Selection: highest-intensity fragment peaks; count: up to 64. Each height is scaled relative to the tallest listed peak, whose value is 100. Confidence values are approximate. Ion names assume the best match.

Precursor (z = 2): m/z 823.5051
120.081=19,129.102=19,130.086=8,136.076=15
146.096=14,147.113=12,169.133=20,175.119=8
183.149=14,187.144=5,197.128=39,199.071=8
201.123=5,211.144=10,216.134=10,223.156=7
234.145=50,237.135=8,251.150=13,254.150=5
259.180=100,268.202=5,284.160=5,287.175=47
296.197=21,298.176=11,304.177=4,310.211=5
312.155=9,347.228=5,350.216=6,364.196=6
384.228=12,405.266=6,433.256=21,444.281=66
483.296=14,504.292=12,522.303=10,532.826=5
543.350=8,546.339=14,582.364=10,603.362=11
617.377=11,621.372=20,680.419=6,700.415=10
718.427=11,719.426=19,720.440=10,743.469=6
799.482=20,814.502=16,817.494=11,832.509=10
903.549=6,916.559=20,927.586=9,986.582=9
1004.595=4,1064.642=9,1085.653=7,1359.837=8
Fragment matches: 147.113 = y1 +K, 234.145 = y2 +S, 347.228 = y3 +I, 444.281 = y4 +P, 543.350 = y5 +V, 743.469 = y7 +TV, 814.502 = y8 +A, 927.586 = y9 +I, 1064.642 = y10 +H, 532.826 = y10²⁺, 1359.837 = y13 +PVV, 680.419 = y13²⁺, 287.175 = b2 +[Delta:H(2)C(2)]-FL, 384.228 = b3 +P, 483.296 = b4 +V, 582.364 = b5 +V, 719.426 = b6 +H, 832.509 = b7 +I, 903.549 = b8 +A, 1004.595 = b9 +T, 129.102 = y1-H2O, 130.086 = y1-NH3, 216.134 = y2-H2O, 986.582 = b9-H2O, 1085.653 = b10-H2O, 146.096 = a1, 259.180 = a2, 169.133 = int PV-CO, 183.149 = int LP-CO, 197.128 = int PV, 201.123 = int TV, 211.144 = int LP, 223.156 = int HI-CO, 237.135 = int VH, 251.150 = int HI, 296.197 = int PVV, 298.176 = int PIS, 310.211 = int LPV, 350.216 = int VHI, 433.256 = int PVVH, 546.339 = int PVVHI, 617.377 = int PVVHIA, 120.081 = Imm-F
Assignment: [Delta:H(2)C(2)]-FLPVVHIATVVPISK - 85%
Neutral mass: 1644.996 Da

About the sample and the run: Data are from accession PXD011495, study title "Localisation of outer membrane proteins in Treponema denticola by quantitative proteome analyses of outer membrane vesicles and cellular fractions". Species sampled: Treponema denticola ATCC 35405. The sample: strain: ATCC 35405. enzyme=trypsin. Measured on Q Exactive.